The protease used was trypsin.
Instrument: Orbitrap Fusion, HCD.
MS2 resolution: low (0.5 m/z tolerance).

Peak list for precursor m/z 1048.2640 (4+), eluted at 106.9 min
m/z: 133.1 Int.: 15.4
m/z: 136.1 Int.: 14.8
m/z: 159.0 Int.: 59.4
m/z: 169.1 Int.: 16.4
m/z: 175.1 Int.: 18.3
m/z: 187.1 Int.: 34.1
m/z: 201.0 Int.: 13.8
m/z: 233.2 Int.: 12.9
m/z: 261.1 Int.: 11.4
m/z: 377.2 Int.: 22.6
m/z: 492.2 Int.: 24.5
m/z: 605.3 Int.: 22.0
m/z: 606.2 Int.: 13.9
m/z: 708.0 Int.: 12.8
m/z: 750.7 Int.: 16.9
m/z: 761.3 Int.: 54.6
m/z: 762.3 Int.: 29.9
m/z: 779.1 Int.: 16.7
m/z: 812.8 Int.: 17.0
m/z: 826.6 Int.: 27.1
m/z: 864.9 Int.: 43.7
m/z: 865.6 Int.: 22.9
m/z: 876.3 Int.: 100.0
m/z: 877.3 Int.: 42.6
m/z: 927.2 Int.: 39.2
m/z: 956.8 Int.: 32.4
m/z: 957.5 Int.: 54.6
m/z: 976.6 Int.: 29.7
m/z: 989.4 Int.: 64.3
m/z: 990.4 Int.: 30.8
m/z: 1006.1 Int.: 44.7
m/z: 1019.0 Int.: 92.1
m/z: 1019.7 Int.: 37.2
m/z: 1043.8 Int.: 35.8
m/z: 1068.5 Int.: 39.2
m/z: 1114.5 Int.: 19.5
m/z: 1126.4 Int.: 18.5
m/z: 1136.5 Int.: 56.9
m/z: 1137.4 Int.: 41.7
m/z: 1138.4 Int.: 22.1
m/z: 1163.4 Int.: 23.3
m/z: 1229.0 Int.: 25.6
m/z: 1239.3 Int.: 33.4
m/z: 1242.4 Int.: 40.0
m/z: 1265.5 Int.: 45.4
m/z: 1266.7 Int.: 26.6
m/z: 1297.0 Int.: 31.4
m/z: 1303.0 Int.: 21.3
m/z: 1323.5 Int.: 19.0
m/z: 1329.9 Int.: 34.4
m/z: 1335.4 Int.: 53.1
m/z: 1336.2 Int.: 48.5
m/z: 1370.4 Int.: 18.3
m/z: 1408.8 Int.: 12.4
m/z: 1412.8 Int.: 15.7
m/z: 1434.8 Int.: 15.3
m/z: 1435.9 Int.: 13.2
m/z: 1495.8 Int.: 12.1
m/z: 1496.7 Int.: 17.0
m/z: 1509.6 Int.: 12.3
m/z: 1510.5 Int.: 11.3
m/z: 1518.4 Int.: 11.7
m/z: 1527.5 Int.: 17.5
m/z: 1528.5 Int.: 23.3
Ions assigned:
* 175.1 = y1 +R
* 377.2 = y3 +AM
* 492.2 = y4 +D
* 605.3 = y5 +I
* 761.3 = y7 +GV
* 876.3 = y8 +D
* 989.4 = y9 +I
* 1136.5 = y10 +F
* 1265.5 = y11 +E
* 1239.3 = y21 2+
* 826.6 = y21 3+
* 1297.0 = y22 2+ +D
* 864.9 = y22 3+
* 1303.0 = y34 3+
* 1335.4 = y35 3+ +P
* 187.1 = b2 +SV
* 1114.5 = b10
* 1527.5 = b27 2+
* 1019.0 = b27 3+
* 1509.6 = y13-NH3
* 1323.5 = b24-H2O 2+
* 159.0 = a2
* 1043.8 = p-H2O 4+
* 136.1 = Y immonium
* 762.3 = y7 iso1
* 877.3 = y8 iso1
* 990.4 = y9 iso1
* 1137.4 = y10 iso1
* 1266.7 = y11 iso1
* 1510.5 = y13-NH3 iso1
Call: SVPAIFLDRDGTINVDHGYVHEIDNFEFIDGVIDAMR, very high
PTMs: none
Chemical formula: C187H281N49O59S
Mass error: +1.3 ppm
Matched intensity: 58%
Cleavages seen: 14 of 36
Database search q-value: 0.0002
Neutral mass: 4189.027 Da
Stretches of unproven order: S1-V2, A4-D10, G11-V15, H17-F26, G31-V32, A35-M36